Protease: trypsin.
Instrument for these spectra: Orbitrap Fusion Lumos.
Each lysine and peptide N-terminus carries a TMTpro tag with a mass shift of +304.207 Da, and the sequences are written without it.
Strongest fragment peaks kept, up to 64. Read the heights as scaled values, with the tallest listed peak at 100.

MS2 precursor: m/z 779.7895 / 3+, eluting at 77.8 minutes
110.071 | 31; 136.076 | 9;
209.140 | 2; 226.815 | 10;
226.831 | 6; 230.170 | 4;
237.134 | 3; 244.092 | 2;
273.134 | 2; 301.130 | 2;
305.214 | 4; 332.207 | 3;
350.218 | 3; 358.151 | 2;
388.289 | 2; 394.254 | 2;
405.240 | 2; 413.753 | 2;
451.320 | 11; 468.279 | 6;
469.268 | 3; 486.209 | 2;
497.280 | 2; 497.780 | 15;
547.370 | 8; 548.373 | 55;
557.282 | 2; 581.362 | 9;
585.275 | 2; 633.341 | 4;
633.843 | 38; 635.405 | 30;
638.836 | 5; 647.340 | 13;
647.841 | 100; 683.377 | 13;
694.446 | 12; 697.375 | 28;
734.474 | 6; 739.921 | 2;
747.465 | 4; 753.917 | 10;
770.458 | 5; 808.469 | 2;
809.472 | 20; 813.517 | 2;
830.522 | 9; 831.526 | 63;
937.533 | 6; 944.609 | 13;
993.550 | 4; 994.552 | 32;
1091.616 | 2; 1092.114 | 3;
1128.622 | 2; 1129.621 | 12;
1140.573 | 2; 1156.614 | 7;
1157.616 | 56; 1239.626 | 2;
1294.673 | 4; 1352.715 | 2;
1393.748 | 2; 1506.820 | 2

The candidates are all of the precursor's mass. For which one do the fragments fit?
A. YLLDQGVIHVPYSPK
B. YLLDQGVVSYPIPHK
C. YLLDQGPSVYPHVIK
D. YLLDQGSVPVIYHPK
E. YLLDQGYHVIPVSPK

E fits best. Number of matched b and y ions: 10 for A, 7 for B, 8 for C, 8 for D and 19 for E.

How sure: near certain
Ion assignments: 647.84 b8^2+ | 831.53 y5 | 1157.62 b7 | 548.37 y2 | 994.55 b6 | 110.07 H immonium | 635.41 y3 | 697.38 b9^2+ | 809.47 b4 | 944.61 y6 | 1129.62 a7 | 694.45 b3 | 451.32 y1 | 753.92 b10^2+ | 136.08 Y immonium | 581.36 b2 | 468.28 b1 | 937.53 b5 | 734.47 y4 | 638.84 b8-H2O^2+ | 305.21 whole tag | 1294.67 b8 | 350.22 int HVI | 237.13 int HV | 1393.75 b9 | 1506.82 b10 | 209.14 int HV-CO | 486.21 int QGYH | 244.09 int DQ | 813.52 y5-H2O | 273.13 int YH-CO | 301.13 int YH | 358.15 int GYH